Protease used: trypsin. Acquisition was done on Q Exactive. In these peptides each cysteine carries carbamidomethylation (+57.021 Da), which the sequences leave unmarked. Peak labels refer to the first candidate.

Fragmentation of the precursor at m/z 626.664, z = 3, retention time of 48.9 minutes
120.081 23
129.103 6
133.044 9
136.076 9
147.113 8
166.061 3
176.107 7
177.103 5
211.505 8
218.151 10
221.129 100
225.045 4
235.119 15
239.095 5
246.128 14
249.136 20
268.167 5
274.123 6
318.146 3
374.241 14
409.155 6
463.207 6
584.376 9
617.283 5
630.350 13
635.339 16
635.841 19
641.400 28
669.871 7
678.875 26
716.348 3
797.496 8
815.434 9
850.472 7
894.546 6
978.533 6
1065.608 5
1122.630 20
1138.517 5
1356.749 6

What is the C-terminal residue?
It is lysine (K).

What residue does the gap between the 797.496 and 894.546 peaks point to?
The gap is 97.050, which matches proline (P), residue mass 97.053.

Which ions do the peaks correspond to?
120.08 imm. F; 129.10 y1-H2O+; 133.04 imm. C(cam); 147.11 y1+; 218.15 y2+; 221.13 a2+; 235.12 int. PH; 246.13 int. CI-CO; 268.17 int. GPI; 274.12 int. CI; 374.24 y4+; 409.16 b3+; 463.21 int. PHGGGG; 584.38 y6+; 630.35 y15++; 641.40 y7+; 678.88 y16++; 797.50 y9+; 815.43 y18++; 894.55 y10+; 1065.61 y13+; 1122.63 y14+; 1138.52 b12+; 1356.75 y16+

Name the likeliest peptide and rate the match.
TFCIPHGGGGPGVGPIGVAK
Confidence in the match: secure, 99%
Not ruled out: none in contention

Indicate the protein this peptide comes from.
Glycine dehydrogenase (decarboxylating) (gcvP, P62920), residues 686 to 705.